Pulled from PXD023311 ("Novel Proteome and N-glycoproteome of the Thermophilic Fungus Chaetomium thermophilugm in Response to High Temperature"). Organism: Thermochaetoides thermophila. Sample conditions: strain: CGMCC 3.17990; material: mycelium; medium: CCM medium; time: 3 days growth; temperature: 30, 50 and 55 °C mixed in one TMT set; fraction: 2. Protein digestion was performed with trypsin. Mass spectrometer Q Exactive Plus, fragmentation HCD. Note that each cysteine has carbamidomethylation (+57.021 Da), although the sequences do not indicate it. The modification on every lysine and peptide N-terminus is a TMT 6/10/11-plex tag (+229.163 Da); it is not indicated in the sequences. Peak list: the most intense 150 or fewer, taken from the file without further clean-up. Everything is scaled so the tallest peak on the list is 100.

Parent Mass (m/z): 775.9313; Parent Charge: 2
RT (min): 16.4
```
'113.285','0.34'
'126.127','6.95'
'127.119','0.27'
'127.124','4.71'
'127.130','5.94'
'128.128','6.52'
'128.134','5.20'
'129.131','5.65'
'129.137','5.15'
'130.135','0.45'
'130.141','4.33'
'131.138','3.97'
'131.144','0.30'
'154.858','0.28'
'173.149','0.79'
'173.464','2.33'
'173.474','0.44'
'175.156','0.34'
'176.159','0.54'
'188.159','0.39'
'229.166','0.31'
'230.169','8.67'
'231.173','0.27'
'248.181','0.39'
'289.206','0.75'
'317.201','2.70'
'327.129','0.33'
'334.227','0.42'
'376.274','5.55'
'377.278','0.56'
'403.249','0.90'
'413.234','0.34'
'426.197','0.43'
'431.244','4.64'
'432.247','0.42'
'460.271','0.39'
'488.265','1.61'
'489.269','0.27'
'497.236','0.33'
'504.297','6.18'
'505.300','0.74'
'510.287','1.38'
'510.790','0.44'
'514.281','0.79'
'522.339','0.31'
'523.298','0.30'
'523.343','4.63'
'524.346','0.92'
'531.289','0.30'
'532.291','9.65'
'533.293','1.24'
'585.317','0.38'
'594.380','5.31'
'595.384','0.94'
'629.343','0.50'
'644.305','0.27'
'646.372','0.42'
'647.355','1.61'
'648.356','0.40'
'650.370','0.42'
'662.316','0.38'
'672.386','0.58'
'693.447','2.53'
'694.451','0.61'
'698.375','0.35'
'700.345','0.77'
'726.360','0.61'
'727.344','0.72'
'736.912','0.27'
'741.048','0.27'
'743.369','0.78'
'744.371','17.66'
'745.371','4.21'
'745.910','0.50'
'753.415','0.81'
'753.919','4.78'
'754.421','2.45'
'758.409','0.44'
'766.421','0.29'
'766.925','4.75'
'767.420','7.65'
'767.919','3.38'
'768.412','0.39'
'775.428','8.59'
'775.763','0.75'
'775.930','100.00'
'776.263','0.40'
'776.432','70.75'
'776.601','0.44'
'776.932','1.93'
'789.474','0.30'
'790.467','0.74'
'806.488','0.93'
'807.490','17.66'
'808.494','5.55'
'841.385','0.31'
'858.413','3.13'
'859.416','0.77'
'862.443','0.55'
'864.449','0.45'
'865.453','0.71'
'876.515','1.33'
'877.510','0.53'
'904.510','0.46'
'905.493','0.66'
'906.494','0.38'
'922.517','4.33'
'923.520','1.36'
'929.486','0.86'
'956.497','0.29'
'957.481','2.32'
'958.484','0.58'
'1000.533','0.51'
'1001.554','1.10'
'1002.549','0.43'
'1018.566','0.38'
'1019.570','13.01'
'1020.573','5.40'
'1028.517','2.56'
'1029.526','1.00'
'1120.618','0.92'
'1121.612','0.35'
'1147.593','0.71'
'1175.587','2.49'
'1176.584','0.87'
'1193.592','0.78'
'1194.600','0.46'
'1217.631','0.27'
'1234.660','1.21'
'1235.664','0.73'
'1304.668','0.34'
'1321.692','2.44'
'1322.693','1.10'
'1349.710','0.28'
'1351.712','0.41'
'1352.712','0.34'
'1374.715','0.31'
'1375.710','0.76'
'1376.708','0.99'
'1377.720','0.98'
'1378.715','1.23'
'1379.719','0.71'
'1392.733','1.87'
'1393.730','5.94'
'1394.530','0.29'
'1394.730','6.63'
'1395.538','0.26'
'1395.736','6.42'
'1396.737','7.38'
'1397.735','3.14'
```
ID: SNTPN(+0.98)NVAFK
Match probability: 0.99
Chemical formula: C63[13C]8H113N15[15N]2O21 | Intensity explained: 82% | Backbone bonds with an ion: 9 of 9 | Source protein: Mitochondrial outer membrane protein porin (CTHT_0063120, G0SEB1) | Residues: 33-42 | Protein's organism: Chaetomium thermophilum | Order taken from the database: none
Matched peaks:
376.274  y1
523.343  y2
594.380  y3
693.447  y4
807.490  y5
922.517  y6
1019.570  y7
510.287  y7++
1120.618  y8
1234.660  y9
317.201  b1
431.244  b2
532.291  b3
629.343  b4
744.371  b5
858.413  b6
957.481  b7
1028.517  b8
1175.587  b9
790.467  y5-NH3
905.493  y6-NH3
1217.631  y9-NH3
413.234  b2-H2O
514.281  b3-H2O
726.360  b5-H2O
727.344  b5-NH3
841.385  b6-NH3
289.206  a1
403.249  a2
504.297  a3
929.486  a7
1147.593  a9
766.925  p-H2O++
767.420  p-NH3++
775.930  p++
327.129  int. PN(+0.98)N
426.197  int. PN(+0.98)NV
497.236  int. PN(+0.98)NVA
644.305  int. PN(+0.98)NVAF
230.169  intact tag
126.127  tag reporter
127.119  tag reporter
127.124  tag reporter
127.130  tag reporter
128.128  tag reporter
128.134  tag reporter
129.131  tag reporter
129.137  tag reporter
130.135  tag reporter
130.141  tag reporter
131.138  tag reporter
131.144  tag reporter
231.173  intact tag isotope
377.278  y1 isotope
432.247  b2 isotope
505.300  a3 isotope
510.790  y7++ isotope
524.346  y2 isotope
533.293  b3 isotope
595.384  y3 isotope
694.451  y4 isotope
745.371  b5 isotope
767.919  p-NH3++ isotope
776.432  p++ isotope
776.932  p++ 2nd isotope
808.494  y5 isotope
859.416  b6 isotope
906.494  y6-NH3 isotope
923.520  y6 isotope
958.484  b7 isotope
1020.573  y7 isotope
1029.526  b8 isotope
1121.612  y8 isotope
1176.584  b9 isotope
1235.664  y9 isotope